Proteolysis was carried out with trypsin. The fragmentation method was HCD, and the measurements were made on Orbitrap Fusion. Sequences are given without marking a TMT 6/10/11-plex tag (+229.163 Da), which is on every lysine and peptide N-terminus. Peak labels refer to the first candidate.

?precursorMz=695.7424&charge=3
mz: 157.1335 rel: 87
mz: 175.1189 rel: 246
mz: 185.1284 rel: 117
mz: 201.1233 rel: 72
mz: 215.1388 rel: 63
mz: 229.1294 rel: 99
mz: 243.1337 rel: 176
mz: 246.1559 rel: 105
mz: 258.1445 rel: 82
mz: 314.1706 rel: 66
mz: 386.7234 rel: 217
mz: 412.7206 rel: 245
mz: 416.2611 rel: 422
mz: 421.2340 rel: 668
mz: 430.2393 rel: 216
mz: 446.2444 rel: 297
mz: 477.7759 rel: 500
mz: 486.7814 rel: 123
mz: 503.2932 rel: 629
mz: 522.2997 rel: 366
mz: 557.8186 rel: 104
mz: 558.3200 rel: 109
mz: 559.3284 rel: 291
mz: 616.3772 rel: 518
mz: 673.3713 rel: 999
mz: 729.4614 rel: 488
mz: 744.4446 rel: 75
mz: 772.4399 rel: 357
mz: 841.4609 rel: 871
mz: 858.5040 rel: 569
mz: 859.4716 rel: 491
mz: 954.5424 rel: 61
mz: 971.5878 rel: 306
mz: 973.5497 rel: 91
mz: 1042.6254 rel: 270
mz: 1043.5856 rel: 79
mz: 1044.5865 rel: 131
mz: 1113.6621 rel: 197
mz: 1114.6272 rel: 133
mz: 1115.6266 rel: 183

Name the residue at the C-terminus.
Arginine (R)

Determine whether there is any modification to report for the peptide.
No, there is none to report.

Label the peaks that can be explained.
* 175.1189 = y1
* 246.1559 = y2
* 416.2611 = y4
* 503.2932 = y5
* 616.3772 = y6
* 729.4614 = y7
* 858.5040 = y8
* 971.5878 = y9
* 1042.6254 = y10
* 1113.6621 = y11
* 446.2444 = b2
* 559.3284 = b3
* 673.3713 = b4
* 772.4399 = b5
* 859.4716 = b6
* 1043.5856 = b8
* 1114.6272 = b9
* 229.1294 = y2-NH3
* 841.4609 = b6-H2O
* 954.5424 = b7-H2O
* 744.4446 = a5
* 157.1335 = internal LA-CO
* 185.1284 = internal LA
* 201.1233 = internal SL
* 215.1388 = internal LE-CO
* 243.1337 = internal LE
* 258.1445 = internal LSG
* 314.1706 = internal ALE
* 1115.6266 = b9 M+1

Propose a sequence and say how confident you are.
TDLNVSLAALELLSGLAR - 0.99

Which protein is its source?
Uncharacterized protein, isoform H (CG32689, X2JEC6), residues 1008 to 1025; it is shared, with other genes numbering 6.

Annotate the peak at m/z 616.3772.
The ion y6 gives the peak at m/z 616.3772; it corresponds to the last 6 residues (LSGLAR), charge 1+.